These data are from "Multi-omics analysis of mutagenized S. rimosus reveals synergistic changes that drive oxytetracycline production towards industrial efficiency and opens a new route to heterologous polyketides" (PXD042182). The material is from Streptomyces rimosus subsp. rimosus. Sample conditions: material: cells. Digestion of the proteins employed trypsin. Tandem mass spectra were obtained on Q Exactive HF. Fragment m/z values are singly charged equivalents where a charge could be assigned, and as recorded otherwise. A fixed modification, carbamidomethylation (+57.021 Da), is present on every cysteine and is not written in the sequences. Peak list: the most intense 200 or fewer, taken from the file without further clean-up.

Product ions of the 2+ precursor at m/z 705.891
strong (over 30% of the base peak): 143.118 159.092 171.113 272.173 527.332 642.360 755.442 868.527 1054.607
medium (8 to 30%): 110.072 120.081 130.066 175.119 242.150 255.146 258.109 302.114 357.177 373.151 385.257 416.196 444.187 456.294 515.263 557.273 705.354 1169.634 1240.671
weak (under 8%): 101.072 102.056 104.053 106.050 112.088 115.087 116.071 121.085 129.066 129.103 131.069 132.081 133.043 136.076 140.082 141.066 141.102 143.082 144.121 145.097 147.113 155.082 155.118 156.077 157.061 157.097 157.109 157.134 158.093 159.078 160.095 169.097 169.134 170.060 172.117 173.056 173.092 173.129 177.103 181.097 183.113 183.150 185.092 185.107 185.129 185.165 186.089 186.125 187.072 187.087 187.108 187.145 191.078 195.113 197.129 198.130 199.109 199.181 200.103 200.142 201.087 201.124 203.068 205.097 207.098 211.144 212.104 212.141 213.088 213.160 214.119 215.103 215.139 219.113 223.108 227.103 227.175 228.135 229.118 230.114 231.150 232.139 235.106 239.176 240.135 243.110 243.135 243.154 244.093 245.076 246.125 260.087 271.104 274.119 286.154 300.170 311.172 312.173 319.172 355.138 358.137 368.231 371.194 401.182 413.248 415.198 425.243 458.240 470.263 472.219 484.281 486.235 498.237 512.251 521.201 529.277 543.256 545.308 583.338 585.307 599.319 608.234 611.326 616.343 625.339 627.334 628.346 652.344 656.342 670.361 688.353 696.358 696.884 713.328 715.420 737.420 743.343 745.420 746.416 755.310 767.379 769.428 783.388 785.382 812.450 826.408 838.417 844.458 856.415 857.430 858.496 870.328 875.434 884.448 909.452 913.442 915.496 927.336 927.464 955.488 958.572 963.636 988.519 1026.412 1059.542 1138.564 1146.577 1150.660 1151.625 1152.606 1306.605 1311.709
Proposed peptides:
1. VAADWLLDAALPR, probability 99%
Molecular formula: C65H103N17O18
Theoretical neutral mass: 1409.7667 Da
Explained intensity: 70%
Bonds covered: 12 of 12
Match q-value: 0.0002
Source protein: NADH dehydrogenase (ndh, A0ABY3YU93)
Protein positions: 403-415
Measured neutral mass: 1409.767 Da
Annotated peaks:
  175.119 y1
  272.173 y2
  385.257 y3
  456.294 y4
  527.332 y5
  642.360 y6
  755.442 y7
  868.527 y8
  1054.607 y9
  1169.634 y10
  1240.671 y11
  1311.709 y12
  171.113 b2
  242.150 b3
  357.177 b4
  543.256 b5
  656.342 b6
  769.428 b7
  884.448 b8
  955.488 b9
  157.109 y1-H2O
  158.093 y1-NH3
  255.146 y2-NH3
  368.231 y3-NH3
  1151.625 y10-H2O
  1152.606 y10-NH3
  143.118 a2
  515.263 a5
  628.346 a6
  696.884 parent-H2O(2+)
  115.087 internal AA-CO
  143.082 internal AA
  157.134 internal AL-CO
  159.078 internal AD-CO
  183.150 internal LP-CO
  185.129 internal AL
  187.072 internal AD
  199.181 internal LL-CO
  201.124 internal LD-CO
  211.144 internal LP
  227.175 internal LL
  229.118 internal LD
  258.109 internal AAD
  274.119 internal DW-CO
  300.170 internal WL
  302.114 internal DW
  371.194 internal LDAA
  373.151 internal ADW
  415.198 internal DWL
  444.187 internal AADW
  486.235 internal ADWL
  112.088 imm R-NH3
  159.092 imm W
  144.121 a2 iso1
  160.095 imm W iso1
  172.117 b2 iso1
  243.154 b3 iso1